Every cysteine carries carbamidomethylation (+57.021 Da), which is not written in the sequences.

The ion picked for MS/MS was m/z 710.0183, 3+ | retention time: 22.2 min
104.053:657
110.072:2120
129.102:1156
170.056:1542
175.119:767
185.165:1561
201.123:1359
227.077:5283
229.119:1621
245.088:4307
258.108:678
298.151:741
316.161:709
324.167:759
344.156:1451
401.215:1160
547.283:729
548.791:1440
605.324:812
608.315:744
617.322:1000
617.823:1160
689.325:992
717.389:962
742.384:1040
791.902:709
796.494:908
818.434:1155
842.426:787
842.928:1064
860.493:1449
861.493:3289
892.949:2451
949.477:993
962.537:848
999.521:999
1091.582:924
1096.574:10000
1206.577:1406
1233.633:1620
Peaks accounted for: 175.119 (y1), 605.324 (y5), 742.384 (y6), 999.521 (y9), 1096.574 (y10), 548.791 (y10++), 1233.633 (y11), 617.322 (y11++), 791.902 (y14++), 842.426 (y15++), 892.949 (y16++), 245.088 (b3), 344.156 (b4), 608.315 (y11-H2O++), 170.056 (b2-H2O), 227.077 (b3-H2O), 316.161 (a4), 201.123 (int. VT), 324.167 (int. SVH), 110.072 (imm. H), 617.823 (y11++ M+1), 842.928 (y15++ M+1)
Potential peptides: {"[Carbamyl]-GSGVTTYSVHPGTVHSELTR": "85%"}
Modified residues: carbamylation on the N-terminus
Error: -0.7 ppm
Explained intensity: 66%
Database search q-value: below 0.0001

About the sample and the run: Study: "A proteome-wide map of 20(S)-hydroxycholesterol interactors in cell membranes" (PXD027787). In terms of species, the sample is from Mus musculus. Sample conditions: strain: NIH3T3; material: cell lysate; extract: biotinylated 20(S)-hydroxycholesterol probe pulldown. Peptides were generated by digestion with trypsin. Fragmented by HCD.